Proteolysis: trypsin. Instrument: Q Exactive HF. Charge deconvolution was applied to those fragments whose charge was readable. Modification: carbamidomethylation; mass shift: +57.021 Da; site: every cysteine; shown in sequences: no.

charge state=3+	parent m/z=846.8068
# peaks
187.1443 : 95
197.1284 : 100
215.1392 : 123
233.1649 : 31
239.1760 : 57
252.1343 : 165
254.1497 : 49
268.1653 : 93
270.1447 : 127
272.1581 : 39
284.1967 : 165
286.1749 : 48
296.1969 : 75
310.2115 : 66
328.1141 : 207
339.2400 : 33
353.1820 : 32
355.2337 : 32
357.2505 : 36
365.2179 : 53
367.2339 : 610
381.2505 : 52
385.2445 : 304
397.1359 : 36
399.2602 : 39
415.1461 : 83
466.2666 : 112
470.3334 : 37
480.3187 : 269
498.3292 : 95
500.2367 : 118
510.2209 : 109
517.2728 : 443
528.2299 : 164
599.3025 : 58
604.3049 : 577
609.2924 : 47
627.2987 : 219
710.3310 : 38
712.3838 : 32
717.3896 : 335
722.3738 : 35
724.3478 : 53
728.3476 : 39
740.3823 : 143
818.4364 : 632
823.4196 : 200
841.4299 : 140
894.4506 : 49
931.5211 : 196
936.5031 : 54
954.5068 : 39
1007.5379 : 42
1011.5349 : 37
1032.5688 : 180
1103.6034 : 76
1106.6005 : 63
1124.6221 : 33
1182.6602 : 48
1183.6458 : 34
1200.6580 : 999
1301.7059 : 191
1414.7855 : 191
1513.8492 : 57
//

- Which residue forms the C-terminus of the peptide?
  It is arginine (R).

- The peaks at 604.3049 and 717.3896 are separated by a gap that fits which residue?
  The gap comes to 113.0847. The residue that fits is leucine or isoleucine (L/I), residue mass 113.0841.

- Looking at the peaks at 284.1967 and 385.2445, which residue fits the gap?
  The distance between the peaks is 101.0478, which fits the residue mass of threonine (T), 101.0477.

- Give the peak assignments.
  517.2728 [y5], 604.3049 [y6], 717.3896 [y7], 818.4364 [y8], 931.5211 [y9], 466.2666 [y9(2+)], 1032.5688 [y10], 1103.6034 [y11], 1200.6580 [y12], 1301.7059 [y13], 1414.7855 [y14], 1513.8492 [y15], 284.1967 [b3], 385.2445 [b4], 498.3292 [b5], 1124.6221 [b11], 367.2339 [b4-H2O], 480.3187 [b5-H2O], 894.4506 [b9-H2O], 1007.5379 [b10-H2O], 1106.6005 [b11-H2O], 357.2505 [a4], 470.3334 [a5], 187.1443 [int(IT-CO)], 197.1284 [int(IT-H2O)], 215.1392 [int(IT)], 252.1343 [int(TPA-H2O)], 268.1653 [int(ATI-H2O)], 270.1447 [int(TPA)], 286.1749 [int(ATI)], 328.1141 [int(PDD)], 415.1461 [int(PDDS)], 528.2299 [int(PDDSL)], 627.2987 [int(PDDSLV)]

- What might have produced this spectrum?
  AVITLPDDSLVLTPATITLSPSTGR
Probability: 0.99

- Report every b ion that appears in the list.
  b3, b4, b5 and b11.

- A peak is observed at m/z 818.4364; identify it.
  m/z 818.4364 is due to y8, that is, the last 8 residues (TLSPSTGR), charge 1+.

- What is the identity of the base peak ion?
  That peak, m/z 1200.6580, is y12: the last 12 residues (PATITLSPSTGR), charge 1+.

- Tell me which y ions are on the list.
  y5, y6, y7, y8, y9, y10, y11, y12, y13, y14 and y15.